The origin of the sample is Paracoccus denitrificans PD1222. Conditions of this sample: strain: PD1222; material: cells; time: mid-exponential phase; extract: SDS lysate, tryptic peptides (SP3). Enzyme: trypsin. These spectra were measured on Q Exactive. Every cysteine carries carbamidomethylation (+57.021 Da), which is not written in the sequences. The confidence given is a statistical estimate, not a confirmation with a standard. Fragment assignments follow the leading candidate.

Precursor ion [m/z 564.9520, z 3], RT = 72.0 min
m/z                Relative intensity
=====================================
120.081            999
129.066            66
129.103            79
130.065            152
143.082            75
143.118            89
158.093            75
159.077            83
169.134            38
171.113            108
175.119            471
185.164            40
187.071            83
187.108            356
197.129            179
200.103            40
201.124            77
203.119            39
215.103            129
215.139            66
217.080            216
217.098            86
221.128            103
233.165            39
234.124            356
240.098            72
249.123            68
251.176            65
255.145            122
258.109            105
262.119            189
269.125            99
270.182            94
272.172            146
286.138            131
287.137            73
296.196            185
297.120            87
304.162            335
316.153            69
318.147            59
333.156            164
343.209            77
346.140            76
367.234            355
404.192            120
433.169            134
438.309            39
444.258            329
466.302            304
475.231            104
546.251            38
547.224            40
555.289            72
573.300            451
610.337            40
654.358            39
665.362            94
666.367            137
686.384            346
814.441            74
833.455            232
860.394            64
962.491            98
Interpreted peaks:
immonium F 120.08
y1 175.12
y5 573.30
a2 234.12
y6 686.38
y4 444.26
y7 833.46
b2 262.12
b3 333.16
y2 272.17
y2-NH3 255.15
b4 404.19
internal QE 258.11
b5 475.23
y8 962.49
y3 343.21
internal AA 143.08
y1-NH3 158.09
internal QE-H2O 240.10
y5-H2O 555.29
b8 860.39
internal AQ 200.10
Possible sequences:
1. NFAAAQQEFLETAPR: confident
Mods: none
Molecular formula: C75H113N21O24
Theoretical neutral mass: 1691.8267 Da
Explained intensity: 50%
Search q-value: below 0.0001
From protein: DUF1190 domain-containing protein (Pden_1246, A1B1F7)
Location: 63-77
Protein's organism: Paracoccus denitrificans
Neutral mass: 1691.834 Da